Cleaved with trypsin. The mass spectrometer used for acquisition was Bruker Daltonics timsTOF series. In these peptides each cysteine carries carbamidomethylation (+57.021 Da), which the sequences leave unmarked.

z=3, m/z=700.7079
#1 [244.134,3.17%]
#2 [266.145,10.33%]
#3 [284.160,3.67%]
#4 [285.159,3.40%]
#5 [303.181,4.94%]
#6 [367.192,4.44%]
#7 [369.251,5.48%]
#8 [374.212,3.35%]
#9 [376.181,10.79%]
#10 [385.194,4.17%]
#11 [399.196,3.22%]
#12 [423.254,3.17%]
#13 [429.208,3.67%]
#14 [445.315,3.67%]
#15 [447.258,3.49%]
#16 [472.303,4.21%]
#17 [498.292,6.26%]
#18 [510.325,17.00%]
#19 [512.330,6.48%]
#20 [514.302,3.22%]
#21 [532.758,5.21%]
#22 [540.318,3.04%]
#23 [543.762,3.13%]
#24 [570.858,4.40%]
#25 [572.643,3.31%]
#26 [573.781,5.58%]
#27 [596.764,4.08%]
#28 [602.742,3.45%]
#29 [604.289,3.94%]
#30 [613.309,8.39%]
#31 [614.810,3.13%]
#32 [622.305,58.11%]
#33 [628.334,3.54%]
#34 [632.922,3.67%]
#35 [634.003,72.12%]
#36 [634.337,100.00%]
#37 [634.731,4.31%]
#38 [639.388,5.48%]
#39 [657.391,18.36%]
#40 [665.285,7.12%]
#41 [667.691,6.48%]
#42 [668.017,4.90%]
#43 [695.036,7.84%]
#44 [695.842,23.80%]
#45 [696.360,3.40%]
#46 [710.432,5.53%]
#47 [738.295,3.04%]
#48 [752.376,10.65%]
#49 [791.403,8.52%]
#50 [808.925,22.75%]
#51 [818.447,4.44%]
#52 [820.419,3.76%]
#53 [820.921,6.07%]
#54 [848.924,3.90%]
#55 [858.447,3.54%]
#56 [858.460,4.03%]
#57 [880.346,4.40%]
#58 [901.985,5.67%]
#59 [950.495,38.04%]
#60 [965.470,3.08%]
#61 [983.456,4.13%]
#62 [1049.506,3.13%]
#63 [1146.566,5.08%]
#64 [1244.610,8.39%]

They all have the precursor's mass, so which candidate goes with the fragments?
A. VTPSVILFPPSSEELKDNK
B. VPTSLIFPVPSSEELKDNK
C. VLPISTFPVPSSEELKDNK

A
b and y ion matches: 12 for A, 7 for B and 5 for C.

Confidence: high
Assignments: 284.16 = int(PSV) | 367.19 = b4-18 | 376.18 = y3 | 429.21 = int(FPPS) | 510.33 = int(PSVIL) | 573.78 = y10(2+) | 613.31 = y11-18(2+) | 622.31 = y11(2+) | 634.00 = y17(3+) | 634.34 = y17(3+) 13C | 657.39 = int(PSVILF) | 695.04 = prec-17(3+) | 695.84 = y12(2+) | 710.43 = b7 | 752.38 = y13(2+) | 808.93 = y14(2+) | 858.46 = y15(2+) | 901.99 = y16(2+) | 950.50 = y17(2+) | 1049.51 = y9 | 1146.57 = y10